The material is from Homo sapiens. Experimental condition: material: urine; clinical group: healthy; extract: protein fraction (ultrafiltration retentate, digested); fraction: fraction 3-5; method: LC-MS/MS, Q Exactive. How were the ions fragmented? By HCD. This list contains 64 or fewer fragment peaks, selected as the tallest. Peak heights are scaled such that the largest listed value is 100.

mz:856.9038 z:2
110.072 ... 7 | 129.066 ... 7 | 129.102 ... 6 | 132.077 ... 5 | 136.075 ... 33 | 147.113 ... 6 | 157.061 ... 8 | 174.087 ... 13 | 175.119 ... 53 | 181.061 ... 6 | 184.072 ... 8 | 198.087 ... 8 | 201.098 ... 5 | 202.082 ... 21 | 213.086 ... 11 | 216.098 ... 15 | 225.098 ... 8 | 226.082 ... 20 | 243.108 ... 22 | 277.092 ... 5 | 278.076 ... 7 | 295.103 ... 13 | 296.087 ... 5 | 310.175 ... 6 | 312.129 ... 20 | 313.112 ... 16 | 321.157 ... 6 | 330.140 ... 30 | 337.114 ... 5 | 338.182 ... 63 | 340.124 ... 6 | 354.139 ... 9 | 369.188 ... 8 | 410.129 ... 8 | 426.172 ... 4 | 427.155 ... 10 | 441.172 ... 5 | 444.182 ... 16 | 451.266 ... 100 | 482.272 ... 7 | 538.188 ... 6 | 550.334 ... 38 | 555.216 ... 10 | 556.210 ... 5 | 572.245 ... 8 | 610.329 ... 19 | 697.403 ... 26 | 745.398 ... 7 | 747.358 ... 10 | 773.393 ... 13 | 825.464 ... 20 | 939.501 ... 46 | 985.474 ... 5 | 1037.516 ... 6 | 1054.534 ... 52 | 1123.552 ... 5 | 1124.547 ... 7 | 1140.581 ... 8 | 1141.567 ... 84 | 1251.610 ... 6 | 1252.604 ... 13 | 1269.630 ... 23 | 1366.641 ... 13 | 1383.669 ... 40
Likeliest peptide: NSQNQSN(deam)NQFVLYR
Match probability: 95%
PTMs: deamidation on N7
Formula: C72H109N23O26
Calculated mass: 1711.7914 Da
Share of listed intensity explained: 78%
Bonds covered: 12 of 13
Observed mass: 1711.793 Da
Order not fixed by the main ion series: N1-S2
Marked peaks:
* 136.075 = Imm-Y
* 174.087 = a2
* 175.119 = y1
* 184.072 = b2-H2O
* 198.087 = internal SQ-H2O
* 202.082 = b2
* 216.098 = internal SQ
* 243.108 = internal QN
* 312.129 = b3-H2O
* 313.112 = b3-NH3
* 321.157 = y2-NH3
* 330.140 = b3
* 338.182 = y2
* 426.172 = b4-H2O
* 427.155 = b4-NH3
* 444.182 = b4
* 451.266 = y3
* 550.334 = y4
* 555.216 = b5-NH3
* 572.245 = b5
* 697.403 = y5
* 747.358 = y12-H2O++
* 825.464 = y6
* 939.501 = y7
* 1037.516 = y8-NH3
* 1054.534 = y8
* 1123.552 = y9-H2O
* 1124.547 = y9-NH3
* 1141.567 = y9
* 1251.610 = y10-H2O
* 1252.604 = y10-NH3
* 1269.630 = y10
* 1366.641 = y11-NH3
* 1383.669 = y11